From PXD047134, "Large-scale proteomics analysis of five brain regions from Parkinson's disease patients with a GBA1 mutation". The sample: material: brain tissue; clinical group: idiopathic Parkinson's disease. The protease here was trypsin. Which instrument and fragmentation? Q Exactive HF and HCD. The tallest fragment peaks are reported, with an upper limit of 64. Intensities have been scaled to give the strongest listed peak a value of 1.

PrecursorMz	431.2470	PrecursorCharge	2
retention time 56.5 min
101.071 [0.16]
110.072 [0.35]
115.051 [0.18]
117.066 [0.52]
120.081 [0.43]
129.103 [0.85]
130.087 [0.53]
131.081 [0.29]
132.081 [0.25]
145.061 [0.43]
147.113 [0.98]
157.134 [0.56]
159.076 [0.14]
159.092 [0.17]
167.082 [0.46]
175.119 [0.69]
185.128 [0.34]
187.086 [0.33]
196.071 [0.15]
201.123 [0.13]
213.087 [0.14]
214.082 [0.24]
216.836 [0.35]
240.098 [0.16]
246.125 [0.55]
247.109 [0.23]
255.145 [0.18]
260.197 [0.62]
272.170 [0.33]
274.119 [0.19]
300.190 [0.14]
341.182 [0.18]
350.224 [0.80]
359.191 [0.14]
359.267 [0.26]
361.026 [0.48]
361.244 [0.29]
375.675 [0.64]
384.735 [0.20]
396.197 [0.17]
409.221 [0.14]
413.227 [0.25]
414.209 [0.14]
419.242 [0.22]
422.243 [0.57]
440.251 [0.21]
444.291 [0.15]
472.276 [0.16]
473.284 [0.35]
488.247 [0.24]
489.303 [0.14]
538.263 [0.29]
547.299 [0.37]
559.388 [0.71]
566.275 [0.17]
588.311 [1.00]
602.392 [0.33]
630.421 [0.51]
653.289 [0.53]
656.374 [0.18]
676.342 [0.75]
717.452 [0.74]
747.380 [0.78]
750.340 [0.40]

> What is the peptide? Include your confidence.
#1 QMLQTLK - 0.99

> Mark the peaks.
147.113 = y_1 | 260.197 = y_2 | 361.244 = y_3 | 489.303 = y_4 | 602.392 = y_5 | 129.103 = y_1-H2O | 130.087 = y_1-NH3 | 472.276 = y_4-NH3 | 101.071 = a_1 | 422.243 = prec-H2O^2
Further peaks fit a co-eluting peptide: LAEQFPR, 2+, precursor 430.74. Ions: 175.119 = y_1 | 185.128 = b_2 | 272.170 = y_2 | 419.242 = y_3 | 547.299 = y_4 | 676.342 = y_5 | 747.380 = y_6